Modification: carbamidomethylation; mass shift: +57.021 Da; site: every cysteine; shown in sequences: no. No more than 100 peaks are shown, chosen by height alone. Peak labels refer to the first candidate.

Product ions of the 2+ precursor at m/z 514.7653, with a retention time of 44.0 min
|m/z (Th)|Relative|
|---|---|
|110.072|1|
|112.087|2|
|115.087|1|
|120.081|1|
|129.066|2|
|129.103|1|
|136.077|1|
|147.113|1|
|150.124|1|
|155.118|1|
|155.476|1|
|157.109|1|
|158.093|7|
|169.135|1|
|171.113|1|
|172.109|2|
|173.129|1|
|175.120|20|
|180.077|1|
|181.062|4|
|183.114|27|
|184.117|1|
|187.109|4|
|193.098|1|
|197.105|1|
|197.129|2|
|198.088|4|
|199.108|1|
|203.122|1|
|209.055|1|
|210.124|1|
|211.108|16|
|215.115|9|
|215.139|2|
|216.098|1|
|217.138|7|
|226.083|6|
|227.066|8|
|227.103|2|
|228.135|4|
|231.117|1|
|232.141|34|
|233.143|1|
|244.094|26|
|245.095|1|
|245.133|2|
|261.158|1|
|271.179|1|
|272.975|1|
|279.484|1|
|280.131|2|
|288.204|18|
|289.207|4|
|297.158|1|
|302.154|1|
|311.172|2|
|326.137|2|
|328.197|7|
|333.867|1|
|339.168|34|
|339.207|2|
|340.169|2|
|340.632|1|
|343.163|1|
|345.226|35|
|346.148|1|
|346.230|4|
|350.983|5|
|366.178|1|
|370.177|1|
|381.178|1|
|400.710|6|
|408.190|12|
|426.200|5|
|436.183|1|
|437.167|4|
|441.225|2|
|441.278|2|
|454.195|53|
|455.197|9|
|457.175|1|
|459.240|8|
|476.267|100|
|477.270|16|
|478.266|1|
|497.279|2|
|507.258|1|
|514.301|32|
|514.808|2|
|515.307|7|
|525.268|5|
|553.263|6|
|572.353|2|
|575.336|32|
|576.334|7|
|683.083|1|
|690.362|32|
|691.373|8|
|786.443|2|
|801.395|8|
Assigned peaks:
m/z 175.120: y1 +R
m/z 232.141: y2 +G
m/z 345.226: y3 +L
m/z 476.267: y4 +M
m/z 575.336: y5 +V
m/z 690.362: y6 +D
m/z 211.108: b2 +(pyro)-QV
m/z 339.168: b3 +Q
m/z 454.195: b4 +D
m/z 553.263: b5 +V
m/z 157.109: y1-H2O
m/z 158.093: y1-NH3
m/z 215.115: y2-NH3
m/z 328.197: y3-NH3
m/z 459.240: y4-NH3
m/z 801.395: y7-NH3
m/z 400.710: y7-H2O++
m/z 193.098: b2-H2O
m/z 436.183: b4-H2O
m/z 437.167: b4-NH3
m/z 183.114: a2
m/z 311.172: a3
m/z 426.200: a4
m/z 525.268: a5
m/z 171.113: internal-LG
m/z 203.122: internal-VM-CO
m/z 216.098: internal-QD-CO
m/z 217.138: internal-ML-CO
m/z 228.135: internal-VQ
m/z 231.117: internal-VM
m/z 244.094: internal-QD
m/z 245.133: internal-ML
m/z 302.154: internal-MLG
m/z 343.163: internal-VQD
m/z 112.087: immonium R-NH3
m/z 184.117: a2 M+1
m/z 233.143: y2 M+1
m/z 245.095: internal-QD M+1
m/z 340.169: b3 M+1
m/z 346.230: y3 M+1
m/z 455.197: b4 M+1
m/z 477.270: y4 M+1
m/z 576.334: y5 M+1
Best candidate: (pyro)-QVQDVMLGR, probability 99%
PTMs: cyclisation to pyroglutamate on the N-terminus | Mass error: +3.9 ppm | Matched intensity: 76% | Bond coverage: 7 of 8 | Residues the ladder does not order: Q1-V2

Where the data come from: The sample was sourced from Homo sapiens. Fragmentation = HCD.